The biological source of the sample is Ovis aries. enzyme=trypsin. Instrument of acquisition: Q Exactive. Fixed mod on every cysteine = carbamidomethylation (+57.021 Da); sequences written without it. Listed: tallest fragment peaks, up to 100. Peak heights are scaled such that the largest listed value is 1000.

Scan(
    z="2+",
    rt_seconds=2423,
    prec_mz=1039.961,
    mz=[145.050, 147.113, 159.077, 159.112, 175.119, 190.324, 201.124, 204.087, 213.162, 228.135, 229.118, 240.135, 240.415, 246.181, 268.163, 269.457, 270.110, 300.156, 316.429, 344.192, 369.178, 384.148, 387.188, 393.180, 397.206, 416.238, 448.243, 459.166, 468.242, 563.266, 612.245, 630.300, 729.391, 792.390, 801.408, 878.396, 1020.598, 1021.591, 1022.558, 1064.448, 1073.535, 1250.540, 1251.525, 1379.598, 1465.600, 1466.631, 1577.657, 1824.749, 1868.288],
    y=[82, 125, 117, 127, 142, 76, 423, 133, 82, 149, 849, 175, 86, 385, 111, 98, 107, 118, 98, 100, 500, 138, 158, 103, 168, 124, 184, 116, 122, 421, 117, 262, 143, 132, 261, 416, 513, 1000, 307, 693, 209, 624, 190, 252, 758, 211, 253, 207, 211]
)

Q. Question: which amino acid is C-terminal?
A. Lysine, i.e. K.

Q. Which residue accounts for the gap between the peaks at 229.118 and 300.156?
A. For a gap of 71.038, the match is alanine (A), with residue mass 71.037.

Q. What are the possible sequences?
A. VEASVQSGAGEGEWEDSDVK
ID confidence: near certain

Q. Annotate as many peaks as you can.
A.
229.118 b2
1465.600 y14
1064.448 y9
1250.540 y11
369.178 b4-18
201.124 a2
563.266 y5
878.396 y7
246.181 y2
448.243 y4
387.188 b4
228.135 internal VQ
147.113 y1
468.242 b5-18
300.156 b3
159.077 internal AS

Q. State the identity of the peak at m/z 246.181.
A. That's y2 at m/z 246.181, in other words the last 2 residues (VK), charge 1+.